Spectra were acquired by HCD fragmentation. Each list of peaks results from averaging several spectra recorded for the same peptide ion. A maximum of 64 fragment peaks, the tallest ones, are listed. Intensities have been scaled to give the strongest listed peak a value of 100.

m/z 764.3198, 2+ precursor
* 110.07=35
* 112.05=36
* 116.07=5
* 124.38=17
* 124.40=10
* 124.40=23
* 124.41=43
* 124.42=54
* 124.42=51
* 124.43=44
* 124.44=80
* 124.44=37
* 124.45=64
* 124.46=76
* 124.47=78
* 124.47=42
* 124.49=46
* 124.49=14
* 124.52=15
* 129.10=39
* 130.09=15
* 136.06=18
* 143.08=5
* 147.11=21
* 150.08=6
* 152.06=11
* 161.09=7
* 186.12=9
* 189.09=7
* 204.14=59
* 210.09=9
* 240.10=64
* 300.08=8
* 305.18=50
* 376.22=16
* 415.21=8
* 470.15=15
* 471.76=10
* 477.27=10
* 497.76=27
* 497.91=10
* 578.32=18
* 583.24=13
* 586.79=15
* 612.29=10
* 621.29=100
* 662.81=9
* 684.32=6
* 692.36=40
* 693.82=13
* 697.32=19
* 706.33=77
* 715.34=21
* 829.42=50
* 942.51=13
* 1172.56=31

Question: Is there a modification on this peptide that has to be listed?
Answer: Yes. Modification(s): phosphorylation on S3.

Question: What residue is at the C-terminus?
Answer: Lysine, i.e. K.

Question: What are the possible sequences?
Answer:
1) STS(+79.97)DDIHNTTATGK (95%)

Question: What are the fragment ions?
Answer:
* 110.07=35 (imm. H)
* 112.05=36 (unknown)
* 116.07=5 (unknown)
* 124.38=17 (unknown)
* 124.40=10 (unknown)
* 124.40=23 (unknown)
* 124.41=43 (unknown)
* 124.42=54 (unknown)
* 124.42=51 (unknown)
* 124.43=44 (unknown)
* 124.44=80 (unknown)
* 124.44=37 (unknown)
* 124.45=64 (unknown)
* 124.46=76 (unknown)
* 124.47=78 (unknown)
* 124.47=42 (unknown)
* 124.49=46 (unknown)
* 124.49=14 (unknown)
* 124.52=15 (unknown)
* 129.10=39 (y1-H2O)
* 130.09=15 (y1-NH3)
* 136.06=18 (unknown)
* 143.08=5 (unknown)
* 147.11=21 (y1)
* 150.08=6 (unknown)
* 152.06=11 (unknown)
* 161.09=7 (a2)
* 186.12=9 (y2-H2O)
* 189.09=7 (b2)
* 204.14=59 (y2)
* 210.09=9 (unknown)
* 240.10=64 (unknown)
* 300.08=8 (unknown)
* 305.18=50 (y3)
* 376.22=16 (y4)
* 415.21=8 (y8^2)
* 470.15=15 (unknown)
* 471.76=10 (y9^2)
* 477.27=10 (y5)
* 497.76=27 (unknown)
* 497.91=10 (unknown)
* 578.32=18 (y6)
* 583.24=13 (unknown)
* 586.79=15 (y11^2)
* 612.29=10 (unknown)
* 621.29=100 (y12-H3PO4^2)
* 662.81=9 (unknown)
* 684.32=6 (unknown)
* 692.36=40 (y7)
* 693.82=13 (unknown)
* 697.32=19 (unknown)
* 706.33=77 (unknown)
* 715.34=21 (precursor-H3PO4^2)
* 829.42=50 (y8)
* 942.51=13 (y9)
* 1172.56=31 (y11)

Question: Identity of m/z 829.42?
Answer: The ion y8 accounts for m/z 829.42: the last 8 residues (HNTTATGK), charge 1+.

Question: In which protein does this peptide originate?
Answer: Catalase-peroxidase (katG, P13029), residues 2 to 15.

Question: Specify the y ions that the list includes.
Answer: y1, y2, y3, y4, y5, y6, y7, y8, y9 and y11.